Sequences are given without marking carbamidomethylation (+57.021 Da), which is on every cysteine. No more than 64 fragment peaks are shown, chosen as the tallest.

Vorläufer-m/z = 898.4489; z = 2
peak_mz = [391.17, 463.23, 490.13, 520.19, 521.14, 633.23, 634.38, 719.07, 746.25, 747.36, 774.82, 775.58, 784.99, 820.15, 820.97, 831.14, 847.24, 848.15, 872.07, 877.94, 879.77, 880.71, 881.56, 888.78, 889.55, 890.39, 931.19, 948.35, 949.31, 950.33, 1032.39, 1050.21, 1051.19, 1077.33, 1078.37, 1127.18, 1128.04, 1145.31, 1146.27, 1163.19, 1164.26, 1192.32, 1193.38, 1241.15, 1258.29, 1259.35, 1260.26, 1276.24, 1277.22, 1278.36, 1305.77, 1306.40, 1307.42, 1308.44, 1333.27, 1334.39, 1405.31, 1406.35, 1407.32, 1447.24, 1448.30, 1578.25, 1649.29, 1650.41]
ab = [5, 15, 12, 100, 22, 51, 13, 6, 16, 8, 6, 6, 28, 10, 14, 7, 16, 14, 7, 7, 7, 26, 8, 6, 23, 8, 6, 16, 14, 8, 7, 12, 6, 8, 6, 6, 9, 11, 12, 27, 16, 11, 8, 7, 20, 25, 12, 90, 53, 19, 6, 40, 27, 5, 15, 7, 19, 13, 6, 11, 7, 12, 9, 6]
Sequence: GVAYVNDETTLIGNMAK, near certain
PTMs: none
Formula: C77H126N20O27S
Precursor mass error: +0.6 ppm
Explained intensity: 77%
Observed mass: 1794.883 Da
Order taken from the database: G1-A3, N14-K17
Peaks accounted for: 463.23 [y4+]; 520.19 [y5+]; 633.23 [y6+]; 746.25 [y7+]; 847.24 [y8+]; 948.35 [y9+]; 1077.33 [y10+]; 1192.32 [y11+]; 1306.40 [y12+]; 1405.31 [y13+]; 784.99 [y14++]; 391.17 [b4+]; 490.13 [b5+]; 719.07 [b7+]; 1050.21 [b10+]; 1163.19 [b11+]; 1276.24 [b12+]; 1333.27 [b13+]; 831.14 [b8-NH3+]; 1032.39 [b10-H2O+]; 1145.31 [b11-H2O+]; 1146.27 [b11-NH3+]; 1258.29 [b12-H2O+]; 1259.35 [b12-NH3+]; 820.15 [y15++ or a8+]; 889.55 [precursor-H2O++]; 521.14 [y5+ M+1]; 634.38 [y6+ M+1]; 747.36 [y7+ M+1]; 1051.19 [b10+ M+1]; 1078.37 [y10+ M+1]; 1164.26 [b11+ M+1]; 1193.38 [y11+ M+1]; 1260.26 [b12-NH3+ M+1]; 1277.22 [b12+ M+1]; 1307.42 [y12+ M+1]; 1334.39 [b13+ M+1]; 1406.35 [y13+ M+1]

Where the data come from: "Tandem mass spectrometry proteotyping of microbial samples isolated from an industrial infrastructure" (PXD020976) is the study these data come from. Cell pellets lysed in LDS buffer with bead-beating, short SDS-PAGE migration, in-gel trypsin digestion, nanoLC C18 gradient, LTQ-Orbitrap XL MS/MS. Digestion protease: trypsin. MS2 resolution: low (0.5 m/z tolerance).